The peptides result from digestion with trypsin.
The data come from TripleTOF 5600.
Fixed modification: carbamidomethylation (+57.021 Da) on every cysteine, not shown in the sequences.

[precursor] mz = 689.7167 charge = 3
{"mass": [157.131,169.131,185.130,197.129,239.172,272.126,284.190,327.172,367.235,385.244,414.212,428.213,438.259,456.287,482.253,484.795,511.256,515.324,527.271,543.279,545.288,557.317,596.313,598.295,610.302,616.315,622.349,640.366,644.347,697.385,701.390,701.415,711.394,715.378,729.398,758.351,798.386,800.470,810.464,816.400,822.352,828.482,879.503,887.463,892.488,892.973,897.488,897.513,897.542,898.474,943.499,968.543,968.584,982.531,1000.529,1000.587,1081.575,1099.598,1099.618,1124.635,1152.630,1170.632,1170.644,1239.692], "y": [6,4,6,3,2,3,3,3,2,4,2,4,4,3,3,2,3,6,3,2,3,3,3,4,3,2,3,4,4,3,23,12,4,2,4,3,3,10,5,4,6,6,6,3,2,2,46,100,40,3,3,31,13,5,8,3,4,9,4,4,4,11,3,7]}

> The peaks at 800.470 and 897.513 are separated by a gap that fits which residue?
A gap of 97.043 fits proline (P), residue mass 97.053.

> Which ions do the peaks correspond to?
m/z 515.324: y4
m/z 644.347: y5 +E
m/z 701.390: y6 +G
m/z 800.470: y7 +V
m/z 897.513: y8 +P
m/z 968.543: y9 +A
m/z 484.795: y9^2+
m/z 1124.635: y11 +GV
m/z 1239.692: y12 +D
m/z 892.488: y18^2+
m/z 185.130: b2 +AL
m/z 284.190: b3 +V
m/z 385.244: b4 +T
m/z 456.287: b5 +A
m/z 557.317: b6 +T
m/z 729.398: b8 +TA
m/z 828.482: b9 +V
m/z 943.499: b10 +D
m/z 1000.529: b11 +G
m/z 1099.598: b12 +V
m/z 1170.632: b13 +A
m/z 879.503: y8-18
m/z 367.235: b4-18
m/z 438.259: b5-18
m/z 640.366: b7-18
m/z 711.394: b8-18
m/z 810.464: b9-18
m/z 982.531: b11-18
m/z 1081.575: b12-18
m/z 1152.630: b13-18
m/z 157.131: a2
m/z 701.415: a8
m/z 169.131: internal-PV-28
m/z 197.129: internal-PV
m/z 272.126: internal-VDG
m/z 511.256: internal-PVGEQ

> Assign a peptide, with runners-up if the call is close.
ALVTATTAVDGVAPVGEQVLR
P(correct): 0.99

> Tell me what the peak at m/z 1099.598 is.
m/z 1099.598 is b12: the first 12 residues (ALVTATTAVDGV), charge 1+.

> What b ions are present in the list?
b2, b3, b4, b5, b6, b8, b9, b10, b11, b12 and b13.

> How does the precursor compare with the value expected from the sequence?
The calculated m/z is 689.7197, so the error is -4.3 ppm.

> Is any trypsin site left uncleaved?
No missed sites.